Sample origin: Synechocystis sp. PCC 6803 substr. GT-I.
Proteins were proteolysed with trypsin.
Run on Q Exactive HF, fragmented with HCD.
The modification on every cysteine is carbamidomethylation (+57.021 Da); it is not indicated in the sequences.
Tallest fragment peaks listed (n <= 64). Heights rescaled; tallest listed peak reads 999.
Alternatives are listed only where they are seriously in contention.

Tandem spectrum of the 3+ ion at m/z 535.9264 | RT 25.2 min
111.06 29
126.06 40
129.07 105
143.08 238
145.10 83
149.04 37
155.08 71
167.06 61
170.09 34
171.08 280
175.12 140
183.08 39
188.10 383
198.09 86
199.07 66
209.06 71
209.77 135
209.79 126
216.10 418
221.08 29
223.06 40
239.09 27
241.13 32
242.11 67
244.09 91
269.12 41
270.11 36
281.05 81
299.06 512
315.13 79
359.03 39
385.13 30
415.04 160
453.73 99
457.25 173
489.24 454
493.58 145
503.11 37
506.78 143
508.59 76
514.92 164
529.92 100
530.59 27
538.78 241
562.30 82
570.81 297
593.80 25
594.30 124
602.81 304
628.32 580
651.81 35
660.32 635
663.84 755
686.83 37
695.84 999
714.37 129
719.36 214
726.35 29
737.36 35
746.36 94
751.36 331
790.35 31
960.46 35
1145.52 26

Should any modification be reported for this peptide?
Yes - oxidation on M11.

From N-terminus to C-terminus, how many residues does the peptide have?
14 residues long.

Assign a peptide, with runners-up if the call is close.
NTADQVAVEAM(+15.99)RER (prob. 99%)

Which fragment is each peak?
y1 (175.12), a2 (188.10), b2-H2O (198.09), b2-NH3 (199.07), b2 (216.10), int(DQ) (244.09), b3-H2O (269.12), b3-NH3 (270.11), int(ADQ) (315.13), b4-NH3 (385.13), y7²⁺ (453.73), y8-CH4SO²⁺ (457.25), y8²⁺ (489.24), y9-CH4SO²⁺ (506.78), parent-H2O³⁺ (529.92), y9²⁺ (538.78), y10-CH4SO²⁺ (570.81), y10-H2O²⁺ (593.80), y10-NH3²⁺ (594.30), y10²⁺ (602.81), y11-CH4SO²⁺ (628.32), b12²⁺ (651.81), y11²⁺ (660.32), y12-CH4SO²⁺ (663.84), y12-H2O²⁺ (686.83), y12²⁺ (695.84), y13-CH4SO²⁺ (714.37), y13-H2O²⁺ (737.36), y13²⁺ (746.36), y6-NH3 (790.35), y8-NH3 (960.46)

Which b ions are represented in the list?
b2 and b12.